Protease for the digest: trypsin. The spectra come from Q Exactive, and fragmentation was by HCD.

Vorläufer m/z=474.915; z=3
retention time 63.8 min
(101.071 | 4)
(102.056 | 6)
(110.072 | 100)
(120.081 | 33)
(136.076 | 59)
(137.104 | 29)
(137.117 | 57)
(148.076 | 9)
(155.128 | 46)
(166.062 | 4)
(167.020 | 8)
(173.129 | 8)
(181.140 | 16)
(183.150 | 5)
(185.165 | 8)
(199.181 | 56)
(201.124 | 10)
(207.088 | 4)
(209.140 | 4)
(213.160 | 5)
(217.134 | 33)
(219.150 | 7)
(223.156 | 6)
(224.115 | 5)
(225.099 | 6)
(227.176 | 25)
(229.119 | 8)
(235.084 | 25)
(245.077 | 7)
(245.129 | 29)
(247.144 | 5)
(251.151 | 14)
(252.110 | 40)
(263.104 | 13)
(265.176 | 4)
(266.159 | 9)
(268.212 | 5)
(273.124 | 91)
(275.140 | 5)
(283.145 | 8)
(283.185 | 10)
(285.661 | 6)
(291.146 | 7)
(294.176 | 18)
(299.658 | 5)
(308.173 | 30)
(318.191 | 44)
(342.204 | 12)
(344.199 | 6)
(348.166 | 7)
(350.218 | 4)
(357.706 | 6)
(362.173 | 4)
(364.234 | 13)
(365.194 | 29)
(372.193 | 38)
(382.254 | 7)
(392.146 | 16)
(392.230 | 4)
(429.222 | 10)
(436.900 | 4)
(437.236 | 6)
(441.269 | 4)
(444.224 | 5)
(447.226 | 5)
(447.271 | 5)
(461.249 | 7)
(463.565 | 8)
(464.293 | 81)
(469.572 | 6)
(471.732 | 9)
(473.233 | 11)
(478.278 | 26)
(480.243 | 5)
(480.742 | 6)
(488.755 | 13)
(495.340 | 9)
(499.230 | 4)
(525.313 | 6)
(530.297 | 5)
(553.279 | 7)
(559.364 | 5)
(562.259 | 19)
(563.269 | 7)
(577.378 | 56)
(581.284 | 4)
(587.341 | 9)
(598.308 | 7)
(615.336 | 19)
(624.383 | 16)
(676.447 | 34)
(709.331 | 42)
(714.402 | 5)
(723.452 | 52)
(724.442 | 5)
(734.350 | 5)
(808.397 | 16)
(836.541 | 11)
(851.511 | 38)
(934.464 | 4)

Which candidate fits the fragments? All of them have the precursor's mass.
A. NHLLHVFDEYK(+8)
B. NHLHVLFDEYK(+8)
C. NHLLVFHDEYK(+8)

A, which is NHLLHVFDEYK(+8). The b and y ion matches total 15 for A, 12 for B and 10 for C.

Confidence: confident
Peak identities:
* 155.128 = y1
* 318.191 = y2
* 562.259 = y4
* 709.331 = y5
* 808.397 = y6
* 473.233 = y7++
* 436.900 = y10+++
* 252.110 = b2
* 365.194 = b3
* 478.278 = b4
* 615.336 = b5
* 308.173 = b5++
* 714.402 = b6
* 357.706 = b6++
* 488.755 = b8++
* 553.279 = b9++
* 137.117 = y1-H2O
* 429.222 = y3-H2O
* 273.124 = y4-NH3++
* 235.084 = b2-NH3
* 348.166 = b3-NH3
* 461.249 = b4-NH3
* 598.308 = b5-NH3
* 299.658 = b5-NH3++
* 480.243 = b8-NH3++
* 224.115 = a2
* 587.341 = a5
* 199.181 = int. LL-CO
* 219.150 = int. VF-CO
* 223.156 = int. HL-CO
* 227.176 = int. LL
* 245.077 = int. DE
* 247.144 = int. VF
* 251.151 = int. HL
* 263.104 = int. FD
* 350.218 = int. LHV
* 362.173 = int. VFD
* 364.234 = int. HLL
* 392.146 = int. FDE
* 499.230 = int. HVFD
* 102.056 = immonium E
* 110.072 = immonium H
* 120.081 = immonium F
* 136.076 = immonium Y
* 437.236 = y10+++ isotope
* 480.742 = b8-NH3++ isotope